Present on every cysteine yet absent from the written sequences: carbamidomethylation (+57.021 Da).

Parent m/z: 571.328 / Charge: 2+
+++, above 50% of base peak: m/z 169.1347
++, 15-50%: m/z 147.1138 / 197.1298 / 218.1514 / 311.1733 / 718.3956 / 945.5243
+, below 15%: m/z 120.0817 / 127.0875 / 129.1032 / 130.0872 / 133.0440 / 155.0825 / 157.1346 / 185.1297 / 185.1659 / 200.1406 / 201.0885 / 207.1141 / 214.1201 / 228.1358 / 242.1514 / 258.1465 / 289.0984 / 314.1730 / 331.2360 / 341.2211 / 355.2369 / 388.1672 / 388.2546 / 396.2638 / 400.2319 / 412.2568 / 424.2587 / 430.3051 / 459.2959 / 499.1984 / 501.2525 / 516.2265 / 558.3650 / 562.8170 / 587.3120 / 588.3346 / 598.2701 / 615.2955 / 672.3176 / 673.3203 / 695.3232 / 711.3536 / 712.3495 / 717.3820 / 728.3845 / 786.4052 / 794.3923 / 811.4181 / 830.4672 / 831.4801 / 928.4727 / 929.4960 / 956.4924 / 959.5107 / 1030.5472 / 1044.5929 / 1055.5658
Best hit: PVNLCGAVLAK (99%)
Mods: only the fixed ones | Formula: C50H88N14O14S | Cleavages seen: 9 of 10 | Protein match: UDP-glucuronosyltransferase 1A4 (UGT1A4, P22310) | Taxon: Homo sapiens | Order not fixed by the main ion series: G6-A7
Identified fragments: 147.1138 y1 | 218.1514 y2 | 331.2360 y3 | 430.3051 y4 | 558.3650 y6 | 718.3956 y7 | 831.4801 y8 | 945.5243 y9 | 1044.5929 y10 | 197.1298 b2 | 311.1733 b3 | 424.2587 b4 | 712.3495 b7 | 811.4181 b8 | 129.1032 y1-H2O | 130.0872 y1-NH3 | 200.1406 y2-H2O | 695.3232 b7-NH3 | 794.3923 b8-NH3 | 169.1347 a2 | 396.2638 a4 | 562.8170 precursor-NH3++ | 157.1346 internal LA-CO | 185.1297 internal LA | 214.1201 internal VN | 228.1358 internal NL | 289.0984 internal CGA | 341.2211 internal GAVL | 355.2369 internal AVLA | 388.1672 internal NLC | 133.0440 C(cam) immonium

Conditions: This sample is of Homo sapiens origin. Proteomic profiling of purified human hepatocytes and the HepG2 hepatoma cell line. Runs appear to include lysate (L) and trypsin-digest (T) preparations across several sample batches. Conditions of this sample: method: Q Exactive, LC-MS/MS. Tandem mass spectra were obtained by HCD.